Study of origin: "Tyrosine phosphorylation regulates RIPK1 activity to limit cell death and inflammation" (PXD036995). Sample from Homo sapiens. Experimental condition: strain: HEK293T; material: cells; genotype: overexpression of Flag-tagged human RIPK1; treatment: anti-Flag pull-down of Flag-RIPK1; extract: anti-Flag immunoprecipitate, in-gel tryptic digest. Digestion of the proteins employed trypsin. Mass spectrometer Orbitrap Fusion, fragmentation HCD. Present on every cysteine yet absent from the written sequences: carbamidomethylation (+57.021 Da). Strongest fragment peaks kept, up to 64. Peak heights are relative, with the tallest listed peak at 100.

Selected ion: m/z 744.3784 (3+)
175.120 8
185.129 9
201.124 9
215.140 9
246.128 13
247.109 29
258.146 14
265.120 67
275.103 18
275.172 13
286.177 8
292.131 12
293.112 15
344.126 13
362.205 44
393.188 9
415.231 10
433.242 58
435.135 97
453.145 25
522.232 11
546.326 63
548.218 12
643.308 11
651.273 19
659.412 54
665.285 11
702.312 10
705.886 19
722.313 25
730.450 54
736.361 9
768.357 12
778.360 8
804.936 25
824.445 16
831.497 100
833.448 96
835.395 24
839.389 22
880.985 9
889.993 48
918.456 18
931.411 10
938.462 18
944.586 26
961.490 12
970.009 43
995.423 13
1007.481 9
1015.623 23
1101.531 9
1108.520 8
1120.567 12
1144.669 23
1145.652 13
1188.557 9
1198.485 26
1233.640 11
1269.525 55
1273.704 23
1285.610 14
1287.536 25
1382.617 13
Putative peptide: EYCLGPTHEEAITALIASQK (firm, 99%)
Precursor mass error: +8.7 ppm
Share of listed intensity explained: 75%
Bonds covered: 16 of 19
Taxon: Homo sapiens
Precursor neutral mass: 2230.113 Da
Ion assignments:
ion	m/z
internal AI	185.129
internal IT	215.140
y2-17	258.146
a2	265.120
b2-18	275.103
y2	275.172
internal AIT	286.177
b2	293.112
y3	362.205
internal GPTH	393.188
y4-18	415.231
y4	433.242
b3-18	435.135
b3	453.145
y5	546.326
b4-18	548.218
y6	659.412
y13(2+)	705.886
y7	730.450
y15(2+)	804.936
y16-18(2+)	824.445
y8	831.497
y16(2+)	833.448
y17-18(2+)	880.985
y17(2+)	889.993
y9	944.586
y18-17(2+)	961.490
y18(2+)	970.009
y10	1015.623
y11	1144.669
b10-18	1198.485
b11-18	1269.525
y12	1273.704
b11	1287.536
b12-18	1382.617